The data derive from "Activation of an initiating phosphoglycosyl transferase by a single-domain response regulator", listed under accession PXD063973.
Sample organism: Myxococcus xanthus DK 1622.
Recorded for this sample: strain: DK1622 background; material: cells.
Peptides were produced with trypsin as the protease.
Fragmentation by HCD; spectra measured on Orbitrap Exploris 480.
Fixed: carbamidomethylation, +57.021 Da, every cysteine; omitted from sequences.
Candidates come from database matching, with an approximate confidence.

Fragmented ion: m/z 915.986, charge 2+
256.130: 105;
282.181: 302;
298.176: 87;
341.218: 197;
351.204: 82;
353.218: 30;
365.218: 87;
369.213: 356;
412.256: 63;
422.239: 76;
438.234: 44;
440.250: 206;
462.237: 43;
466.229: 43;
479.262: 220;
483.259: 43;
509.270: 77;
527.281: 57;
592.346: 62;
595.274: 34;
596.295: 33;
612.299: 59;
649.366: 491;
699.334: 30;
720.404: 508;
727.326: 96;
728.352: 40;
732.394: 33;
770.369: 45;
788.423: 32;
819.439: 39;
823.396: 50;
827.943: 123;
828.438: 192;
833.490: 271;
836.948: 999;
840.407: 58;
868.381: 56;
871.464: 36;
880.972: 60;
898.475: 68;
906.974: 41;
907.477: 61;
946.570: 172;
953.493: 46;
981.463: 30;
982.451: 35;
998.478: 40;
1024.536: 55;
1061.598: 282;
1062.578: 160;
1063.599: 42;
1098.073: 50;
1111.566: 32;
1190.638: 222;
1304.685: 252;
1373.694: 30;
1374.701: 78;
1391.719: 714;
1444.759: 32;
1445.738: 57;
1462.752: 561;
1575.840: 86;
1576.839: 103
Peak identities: {"256.130": "b3", "282.181": "int PLA", "298.176": "int SPL", "341.218": "a4", "351.204": "b4-H2O", "365.218": "y3", "369.213": "b4", "412.256": "a5", "422.239": "b5-H2O", "440.250": "b5", "462.237": "y4-NH3", "479.262": "y4", "483.259": "int PLASN", "509.270": "b6-H2O", "527.281": "b6", "592.346": "y5", "612.299": "int PLASNE", "649.366": "y6", "720.404": "y7", "770.369": "b8", "788.423": "y15++", "827.943": "y16-H2O++", "828.438": "y16-NH3++", "833.490": "y8", "836.948": "y16++", "871.464": "y17-H2O++", "906.974": "precursor-H2O++", "907.477": "precursor-NH3++", "946.570": "y9", "998.478": "b10", "1061.598": "y10", "1111.566": "b11", "1190.638": "y11", "1304.685": "y12", "1373.694": "y13-H2O", "1374.701": "y13-NH3", "1391.719": "y13", "1445.738": "y14-NH3", "1462.752": "y14", "1575.840": "y15", "1576.839": "y15 isotope"}
Best candidate: ASPLASNEDLLAGLNFAK
Confidence in the match: almost certain, 99%
Runners-up: none found
PTMs: none; Monoisotopic mass: 1829.9523 Da; Explained intensity: 87%; Backbone bonds with an ion: 14 of 17; From protein: NADH dehydrogenase I, G subunit (MXAN_2728, Q1D8S8); Observed mass: 1829.957 Da; Specificity: one end was not made by the enzyme; Order taken from the database: A1-S2, F16-K18